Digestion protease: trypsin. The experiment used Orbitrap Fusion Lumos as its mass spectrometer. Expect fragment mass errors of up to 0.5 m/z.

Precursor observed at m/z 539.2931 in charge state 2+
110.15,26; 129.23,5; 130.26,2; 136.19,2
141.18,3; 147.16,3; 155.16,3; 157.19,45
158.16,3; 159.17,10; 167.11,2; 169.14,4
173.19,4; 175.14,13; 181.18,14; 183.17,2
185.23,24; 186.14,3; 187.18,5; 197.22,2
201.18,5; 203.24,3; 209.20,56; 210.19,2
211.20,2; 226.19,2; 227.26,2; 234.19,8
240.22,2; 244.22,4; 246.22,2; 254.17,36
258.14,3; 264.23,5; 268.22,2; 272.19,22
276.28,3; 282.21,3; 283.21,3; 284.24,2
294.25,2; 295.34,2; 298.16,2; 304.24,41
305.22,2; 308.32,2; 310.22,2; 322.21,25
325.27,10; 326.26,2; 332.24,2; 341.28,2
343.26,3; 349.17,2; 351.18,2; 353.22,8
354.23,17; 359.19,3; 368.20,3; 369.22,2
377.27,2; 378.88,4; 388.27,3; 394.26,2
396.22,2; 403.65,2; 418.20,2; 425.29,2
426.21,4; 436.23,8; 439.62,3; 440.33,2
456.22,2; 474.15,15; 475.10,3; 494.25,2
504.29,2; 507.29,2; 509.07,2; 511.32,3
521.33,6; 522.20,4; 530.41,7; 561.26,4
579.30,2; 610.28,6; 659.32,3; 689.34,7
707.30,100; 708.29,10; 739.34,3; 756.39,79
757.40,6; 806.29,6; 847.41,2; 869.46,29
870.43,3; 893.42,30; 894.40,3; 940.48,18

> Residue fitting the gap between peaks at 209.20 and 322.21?
A difference of 113.01 is observed; it matches leucine or isoleucine (L/I), residue mass 113.08.

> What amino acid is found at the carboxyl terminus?
That is arginine (R).

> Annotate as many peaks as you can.
y1 +R = 175.14, y4 +IAD = 474.15, y6 +AN = 659.32, y7 +P = 756.39, y8 +I = 869.46, y9 +A = 940.48, b2 +HA = 209.20, b3 +I = 322.21, y1-H2O = 157.19, y2-H2O = 272.19, y3-H2O = 343.26, y7-NH3 = 739.34, b3-H2O = 304.24, a2 = 181.18, a3 = 294.25, y4 13C = 475.10, y7 13C = 757.40, y8 13C = 870.43

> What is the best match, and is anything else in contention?
HAIPANIADR
Reliability: 0.99
Close rivals: none close